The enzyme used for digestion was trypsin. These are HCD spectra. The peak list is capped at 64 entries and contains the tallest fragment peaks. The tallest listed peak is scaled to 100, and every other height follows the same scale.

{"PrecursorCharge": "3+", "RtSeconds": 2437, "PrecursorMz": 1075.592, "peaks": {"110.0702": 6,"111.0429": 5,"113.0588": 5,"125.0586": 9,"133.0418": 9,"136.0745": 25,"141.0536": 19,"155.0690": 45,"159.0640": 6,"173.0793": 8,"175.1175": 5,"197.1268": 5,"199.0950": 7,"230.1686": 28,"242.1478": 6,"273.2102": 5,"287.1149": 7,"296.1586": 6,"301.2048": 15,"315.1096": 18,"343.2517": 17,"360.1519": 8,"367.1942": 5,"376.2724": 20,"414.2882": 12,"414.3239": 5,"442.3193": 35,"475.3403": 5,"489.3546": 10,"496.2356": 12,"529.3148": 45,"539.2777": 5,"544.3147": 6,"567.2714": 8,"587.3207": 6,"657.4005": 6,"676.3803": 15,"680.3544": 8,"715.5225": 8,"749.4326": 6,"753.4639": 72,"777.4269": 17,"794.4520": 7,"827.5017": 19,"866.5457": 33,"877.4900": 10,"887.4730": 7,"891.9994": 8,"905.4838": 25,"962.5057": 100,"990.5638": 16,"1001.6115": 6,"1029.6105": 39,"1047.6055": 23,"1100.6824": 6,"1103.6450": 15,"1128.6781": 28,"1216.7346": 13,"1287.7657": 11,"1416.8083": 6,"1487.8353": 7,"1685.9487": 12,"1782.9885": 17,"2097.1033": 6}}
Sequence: [TMT6plex]-IVPVDIYVPGC[Carbamidomethyl]PPTAEALLYGILQLQR (prob. 99%)
Modifications: a TMT 6/10/11-plex tag on the N-terminus and carbamidomethylation on C11
Formula: C147[13C]4H243N34[15N]O40S
Share of listed intensity explained: 52%
Bond coverage: 18 of 26
Peak assignments: 133.0418 [imm. C(cam)], 136.0745 [imm. Y], 175.1175 [y1], 197.1268 [int VP], 230.1686 [cleaved tag], 242.1478 [int LQ], 296.1586 [int PPT], 315.1096 [int PGC[Carbamidomethyl]], 343.2517 [b1], 367.1942 [int PPTA], 414.3239 [a2], 442.3193 [b2], 496.2356 [int PPTAE], 544.3147 [y4], 567.2714 [int PPTAEA], 657.4005 [y5], 753.4639 [b5], 827.5017 [y7], 866.5457 [b6], 891.9994 [y16++], 990.5638 [y8], 1001.6115 [a7], 1029.6105 [b7], 1100.6824 [a8], 1103.6450 [y9], 1128.6781 [b8], 1216.7346 [y10], 1287.7657 [y11], 1416.8083 [y12], 1487.8353 [y13], 1685.9487 [y15], 1782.9885 [y16], 2097.1033 [y19]